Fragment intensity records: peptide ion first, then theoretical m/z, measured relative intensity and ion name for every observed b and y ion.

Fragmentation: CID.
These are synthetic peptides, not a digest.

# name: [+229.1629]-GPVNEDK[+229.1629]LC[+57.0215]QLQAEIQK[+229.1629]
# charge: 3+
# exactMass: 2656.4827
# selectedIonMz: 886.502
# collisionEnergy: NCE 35
287.192:10 "b1"
376.276:150 "y1"
473.282:100 "y6++"
483.313:50 "b3"
504.334:160 "y2"
593.853:20 "y8++"
597.356:40 "b4"
599.845:90 "b7++"
617.418:280 "y3"
656.387:120 "b8++"
673.869:20 "y9++"
726.398:110 "b5"
736.403:120 "b9++"
746.461:210 "y4"
800.432:519 "b10++"
817.498:430 "y5"
841.425:609 "b6"
856.974:450 "b11++"
909.040:999 "y11++"
921.003:539 "b12++"
945.557:210 "y6"
956.522:310 "b13++"
966.553:80 "y12++"
1021.043:450 "b14++"
1031.074:160 "y13++"
1058.641:160 "y7"
1077.585:300 "b15++"
1088.096:90 "y14++"
1137.630:40 "y15++"
1141.614:270 "b16++"
1186.156:100 "y16++"
1186.699:180 "y8"
1198.683:30 "b7"
1311.767:60 "b8"
1346.730:50 "y9"
1459.814:40 "y10"
1471.798:50 "b9"
1712.941:10 "b11"
1817.072:60 "y11"
1840.999:40 "b12"

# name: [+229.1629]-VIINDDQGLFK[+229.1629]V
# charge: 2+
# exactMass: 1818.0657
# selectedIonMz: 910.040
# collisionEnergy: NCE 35
329.239:260 "b1"
442.323:300 "b2"
475.344:150 "y2"
555.407:290 "b3"
622.413:190 "y3"
669.450:110 "b4"
735.497:70 "y4"
784.477:609 "b5"
792.518:230 "y5"
851.501:999 "b11++"
899.504:450 "b6"
920.577:370 "y6"
1027.562:120 "b7"
1035.604:549 "y7"
1084.584:60 "b8"
1150.631:150 "y8"
1197.668:150 "b9"
1264.673:360 "y9"
1344.736:130 "b10"
1377.758:300 "y10"
1490.842:300 "y11"

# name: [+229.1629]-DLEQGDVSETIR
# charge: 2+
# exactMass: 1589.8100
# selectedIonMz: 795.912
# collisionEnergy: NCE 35
288.203:10 "y2"
345.197:240 "b1"
389.251:120 "y3"
458.281:110 "b2"
518.293:20 "y4"
587.324:350 "b3"
605.325:90 "y5"
704.394:939 "y6"
715.382:180 "b4"
772.404:90 "b5"
819.421:50 "y7"
876.442:190 "y8"
887.431:999 "b6"
986.499:220 "b7"
1004.501:210 "y9"
1073.531:70 "b8"
1133.543:120 "y10"
1202.574:150 "b9"
1246.627:210 "y11"
1303.621:70 "b10"
1416.706:110 "b11"

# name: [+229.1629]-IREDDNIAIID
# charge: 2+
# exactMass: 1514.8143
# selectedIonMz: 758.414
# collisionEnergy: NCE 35
247.129:10 "y2"
343.254:10 "b1"
429.730:50 "b5++"
486.751:40 "b6++"
543.293:100 "b7++"
544.334:20 "y5"
578.812:689 "b8++"
628.398:10 "b3"
635.354:999 "b9++"
658.377:10 "y6"
691.896:460 "b10++"
743.425:40 "b4"
858.452:70 "b5"
972.495:10 "b6"
1085.579:30 "b7"
1156.616:90 "b8"
1269.700:70 "b9"

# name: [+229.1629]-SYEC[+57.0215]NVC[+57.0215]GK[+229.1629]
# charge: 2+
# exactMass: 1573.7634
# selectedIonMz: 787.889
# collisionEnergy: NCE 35
317.202:220 "b1"
376.276:160 "y1"
433.297:390 "y2"
480.266:220 "b2"
593.328:999 "y3"
609.308:699 "b3"
692.396:380 "y4"
769.339:250 "b4"
806.439:280 "y5"
883.382:579 "b5"
966.470:789 "y6"
982.450:569 "b6"
1095.512:330 "y7"
1142.481:280 "b7"
1199.502:130 "b8"
1258.576:330 "y8"

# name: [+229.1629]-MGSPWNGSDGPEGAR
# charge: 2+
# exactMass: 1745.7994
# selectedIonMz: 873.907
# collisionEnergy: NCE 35
303.178:70 "y3"
361.211:50 "b1"
418.232:40 "b2"
505.264:140 "b3"
529.273:20 "y5"
586.294:999 "y6"
701.321:20 "y7"
788.353:60 "y8"
845.375:50 "y9"
902.439:70 "b6"
959.461:50 "b7"
1046.493:20 "b8"
1145.497:30 "y11"
1161.520:839 "b9"
1218.541:30 "b10"
1242.550:150 "y12"
1329.582:30 "y13"
1386.603:70 "y14"
1444.636:70 "b12"
1572.695:30 "b14"

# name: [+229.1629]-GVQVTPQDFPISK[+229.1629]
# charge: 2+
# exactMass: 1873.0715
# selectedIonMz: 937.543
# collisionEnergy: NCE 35
287.192:30 "b1"
376.276:90 "y1"
386.260:100 "b2"
463.308:160 "y2"
514.319:360 "b3"
576.392:20 "y3"
613.387:370 "b4"
673.445:400 "y4"
714.435:569 "b5"
820.513:999 "y5"
1054.573:719 "b8"
1063.599:20 "y7"
1160.651:649 "y8"
1201.641:170 "b9"
1261.699:240 "y9"
1360.767:80 "y10"
1411.778:60 "b11"
1488.826:40 "y11"
1498.810:20 "b12"

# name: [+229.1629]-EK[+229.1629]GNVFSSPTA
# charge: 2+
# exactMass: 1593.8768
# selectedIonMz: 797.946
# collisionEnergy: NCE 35
288.155:120 "y3"
359.213:40 "b1"
375.187:40 "y4"
493.805:150 "b5++"
567.340:260 "b6++"
609.288:20 "y6"
610.856:629 "b7++"
654.372:999 "b8++"
702.898:50 "b9++"
708.356:10 "y7"
716.471:40 "b2"
753.422:490 "b10++"
773.492:30 "b3"
887.535:80 "b4"
986.604:160 "b5"
1133.672:180 "b6"
1220.704:130 "b7"
1236.679:40 "y10"
1307.736:250 "b8"

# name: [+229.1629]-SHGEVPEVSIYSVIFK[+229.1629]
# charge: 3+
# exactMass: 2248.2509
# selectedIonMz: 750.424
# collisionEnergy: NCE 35
368.252:20 "y4++"
376.276:350 "y1"
483.248:40 "b7++"
523.344:979 "y2"
532.782:90 "b8++"
576.298:100 "b9++"
632.840:80 "b10++"
636.428:999 "y3"
640.325:20 "b4"
707.413:20 "y10++"
714.372:250 "b11++"
735.497:130 "y4"
739.394:110 "b5"
757.888:100 "b12++"
807.422:190 "b13++"
822.529:140 "y5"
863.964:779 "b14++"
937.498:310 "b15++"
965.489:10 "b7"
985.592:150 "y6"
1064.557:30 "b8"
1185.708:10 "y8"
1264.673:20 "b10"

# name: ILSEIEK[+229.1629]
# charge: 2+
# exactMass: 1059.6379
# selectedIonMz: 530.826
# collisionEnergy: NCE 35
227.175:120 "b2"
314.207:60 "b3"
374.226:20 "y4++"
376.276:589 "y1"
417.742:310 "y5++"
443.250:280 "b4"
474.284:120 "y6++"
505.318:999 "y2"
556.334:420 "b5"
618.402:330 "y3"
685.377:270 "b6"
747.445:130 "y4"
834.477:599 "y5"
947.561:20 "y6"

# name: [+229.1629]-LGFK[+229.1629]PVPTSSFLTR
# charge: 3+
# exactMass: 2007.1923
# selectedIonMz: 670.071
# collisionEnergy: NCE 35
343.254:80 "b1"
400.276:50 "b2"
452.805:330 "b4++"
501.331:110 "b5++"
536.319:360 "y4"
547.344:70 "b3"
550.865:999 "b6++"
552.806:90 "y10++"
599.392:10 "b7++"
623.351:40 "y5"
649.915:200 "b8++"
693.431:20 "b9++"
710.383:60 "y6"
731.435:120 "y11++"
736.948:170 "b10++"
804.969:20 "y12++"
810.482:210 "b11++"
811.431:130 "y7"
833.480:330 "y13++"
867.024:160 "b12++"
904.602:60 "b4"
908.484:579 "y8"
917.548:180 "b13++"
1007.552:20 "y9"
1100.723:30 "b6"
1104.605:210 "y10"

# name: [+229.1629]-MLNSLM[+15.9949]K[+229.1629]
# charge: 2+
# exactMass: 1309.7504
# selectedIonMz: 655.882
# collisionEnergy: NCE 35
361.211:811 "b1"
362.217:35 "y4++"
376.276:494 "y1"
474.295:776 "b2"
523.311:329 "y2"
588.338:999 "b3"
636.395:212 "y3"
675.370:341 "b4"
723.427:341 "y4"
788.454:681 "b5"
837.470:694 "y5"
935.489:294 "b6"
950.554:670 "y6"

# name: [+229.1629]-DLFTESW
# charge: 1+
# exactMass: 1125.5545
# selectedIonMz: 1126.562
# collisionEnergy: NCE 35
345.197:170 "b1"
458.281:240 "b2"
605.350:490 "b3"
706.397:320 "b4"
835.440:999 "b5"
922.472:719 "b6"

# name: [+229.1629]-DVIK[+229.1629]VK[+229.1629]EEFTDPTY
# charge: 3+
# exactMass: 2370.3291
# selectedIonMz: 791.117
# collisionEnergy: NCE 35
345.197:53 "b1"
380.182:158 "y3"
457.807:53 "b4++"
685.971:105 "b6++"
750.492:105 "b7++"
815.013:158 "b8++"
888.547:105 "b9++"
939.071:158 "b10++"
996.585:999 "b11++"
1013.676:53 "b5"